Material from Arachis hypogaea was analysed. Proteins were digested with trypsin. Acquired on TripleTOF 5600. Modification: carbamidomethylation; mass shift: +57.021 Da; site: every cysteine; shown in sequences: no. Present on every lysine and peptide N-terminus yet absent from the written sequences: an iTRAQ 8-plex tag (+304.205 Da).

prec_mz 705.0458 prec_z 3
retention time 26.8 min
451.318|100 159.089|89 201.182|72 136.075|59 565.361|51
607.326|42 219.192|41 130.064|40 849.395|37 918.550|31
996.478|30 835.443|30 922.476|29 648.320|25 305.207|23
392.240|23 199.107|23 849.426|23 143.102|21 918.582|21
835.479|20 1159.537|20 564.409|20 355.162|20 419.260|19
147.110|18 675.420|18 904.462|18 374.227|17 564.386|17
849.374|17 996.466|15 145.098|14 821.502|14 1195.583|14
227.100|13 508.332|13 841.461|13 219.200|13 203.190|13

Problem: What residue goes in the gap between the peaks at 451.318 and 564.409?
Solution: The gap comes to 113.091. The residue that fits is leucine or isoleucine (L/I), residue mass 113.084.

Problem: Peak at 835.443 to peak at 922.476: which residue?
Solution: The spacing of 87.033 matches serine (S), whose residue mass is 87.032.

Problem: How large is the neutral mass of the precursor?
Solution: First m/z − 1.00728, then × 3: 2112.116 Da.

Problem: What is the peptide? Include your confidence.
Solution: STNLDSWSPEQLK 99%

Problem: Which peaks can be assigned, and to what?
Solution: 355.16 internal PEQ | 392.24 b1+ | 451.32 y1+ | 564.41 y2+ | 607.33 b3+ | 821.50 y4+ | 835.44 b5+ | 904.46 b6-H2O+ | 918.55 y5+ | 922.48 b6+ | 1195.58 b8+

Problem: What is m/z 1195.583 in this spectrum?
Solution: m/z 1195.583 is due to b8+, that is, the first 8 residues (STNLDSWS), charge 1+.

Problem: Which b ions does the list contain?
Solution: b1, b3, b5, b6 and b8.

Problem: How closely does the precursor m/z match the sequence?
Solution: Calculated m/z 705.0510 implies an error of -7.4 ppm.